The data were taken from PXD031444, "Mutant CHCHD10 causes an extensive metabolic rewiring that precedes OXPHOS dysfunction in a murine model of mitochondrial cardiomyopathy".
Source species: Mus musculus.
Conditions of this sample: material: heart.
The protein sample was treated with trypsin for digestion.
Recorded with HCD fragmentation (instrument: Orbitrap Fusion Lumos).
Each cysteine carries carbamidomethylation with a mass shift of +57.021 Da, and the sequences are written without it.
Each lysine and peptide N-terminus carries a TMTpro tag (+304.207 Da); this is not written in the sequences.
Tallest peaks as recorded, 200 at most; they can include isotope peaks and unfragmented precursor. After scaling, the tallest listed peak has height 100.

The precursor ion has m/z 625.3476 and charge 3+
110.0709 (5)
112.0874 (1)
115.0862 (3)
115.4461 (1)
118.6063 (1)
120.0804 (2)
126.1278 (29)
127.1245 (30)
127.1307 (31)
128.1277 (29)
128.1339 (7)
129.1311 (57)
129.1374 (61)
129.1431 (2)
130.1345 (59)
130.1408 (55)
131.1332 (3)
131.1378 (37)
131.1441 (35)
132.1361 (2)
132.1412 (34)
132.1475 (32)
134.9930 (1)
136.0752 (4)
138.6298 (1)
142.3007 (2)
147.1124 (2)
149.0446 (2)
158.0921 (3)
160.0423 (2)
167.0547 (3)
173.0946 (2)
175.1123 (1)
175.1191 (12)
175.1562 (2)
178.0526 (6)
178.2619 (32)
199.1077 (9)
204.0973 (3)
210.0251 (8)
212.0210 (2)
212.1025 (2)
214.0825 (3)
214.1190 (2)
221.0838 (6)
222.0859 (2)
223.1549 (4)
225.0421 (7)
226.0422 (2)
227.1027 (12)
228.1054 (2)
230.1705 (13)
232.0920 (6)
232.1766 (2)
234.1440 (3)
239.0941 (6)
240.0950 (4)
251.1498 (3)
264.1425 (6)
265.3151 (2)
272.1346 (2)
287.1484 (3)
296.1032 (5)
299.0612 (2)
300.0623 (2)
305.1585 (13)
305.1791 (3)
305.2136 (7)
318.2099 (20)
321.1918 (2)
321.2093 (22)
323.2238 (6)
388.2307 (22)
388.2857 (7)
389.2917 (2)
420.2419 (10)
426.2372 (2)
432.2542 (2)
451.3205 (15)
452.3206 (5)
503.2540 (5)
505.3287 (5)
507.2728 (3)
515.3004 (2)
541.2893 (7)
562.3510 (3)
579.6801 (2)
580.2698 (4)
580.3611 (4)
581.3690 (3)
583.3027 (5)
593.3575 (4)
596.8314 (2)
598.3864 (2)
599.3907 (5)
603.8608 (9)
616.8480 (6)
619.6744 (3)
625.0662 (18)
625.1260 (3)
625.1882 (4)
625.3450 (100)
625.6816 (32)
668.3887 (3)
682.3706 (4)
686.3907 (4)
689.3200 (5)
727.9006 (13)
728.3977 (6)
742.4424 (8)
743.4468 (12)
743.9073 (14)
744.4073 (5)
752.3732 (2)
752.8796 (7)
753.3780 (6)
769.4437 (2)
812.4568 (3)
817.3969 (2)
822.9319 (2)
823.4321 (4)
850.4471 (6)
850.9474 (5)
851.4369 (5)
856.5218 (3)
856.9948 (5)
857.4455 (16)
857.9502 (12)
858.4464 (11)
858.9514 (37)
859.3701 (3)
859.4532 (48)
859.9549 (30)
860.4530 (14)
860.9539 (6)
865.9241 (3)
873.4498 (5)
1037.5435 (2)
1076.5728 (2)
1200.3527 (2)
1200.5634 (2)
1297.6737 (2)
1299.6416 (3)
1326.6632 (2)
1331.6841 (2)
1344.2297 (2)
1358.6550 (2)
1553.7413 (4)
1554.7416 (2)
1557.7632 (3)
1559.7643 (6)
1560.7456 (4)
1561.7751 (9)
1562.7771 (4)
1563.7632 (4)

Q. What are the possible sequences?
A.
#1 DYVAKGEDVNR: confident, 99%

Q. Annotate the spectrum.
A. Imm-R-NH3 at 112.0874; tag reporter at 126.1278; tag reporter at 127.1245; tag reporter at 127.1307; tag reporter at 128.1277; tag reporter at 128.1339; tag reporter at 129.1311; tag reporter at 129.1374; tag reporter at 129.1431; tag reporter at 130.1345; tag reporter at 130.1408; tag reporter at 131.1332; tag reporter at 131.1378; tag reporter at 131.1441; tag reporter at 132.1361; tag reporter at 132.1412; tag reporter at 132.1475; Imm-Y at 136.0752; y1-NH3 at 158.0921; y1 at 175.1191; y2-NH3 at 272.1346; intact tag at 305.2136; y3 at 388.2307; b1 at 420.2419; y4 at 503.2540; b2 at 583.3027; b5^2 at 593.3575; y8^2 at 596.8314; precursor-NH3^3 at 619.6744; precursor^3 at 625.3450; precursor^3 iso1 at 625.6816; b3 at 682.3706; b7^2 at 686.3907; y6 at 689.3200; y10^2 at 727.9006; y10^2 iso1 at 728.3977; b8^2 at 743.9073; b8^2 iso1 at 744.4073; b10^2 at 850.4471; b10^2 iso1 at 850.9474

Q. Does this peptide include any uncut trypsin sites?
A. 1 skipped, after K5.

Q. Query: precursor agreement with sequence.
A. Theoretical m/z = 625.3470, thus error = +1.0 ppm.

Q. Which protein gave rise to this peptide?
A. Myotrophin (Mtpn, P62774), residues 20 to 30.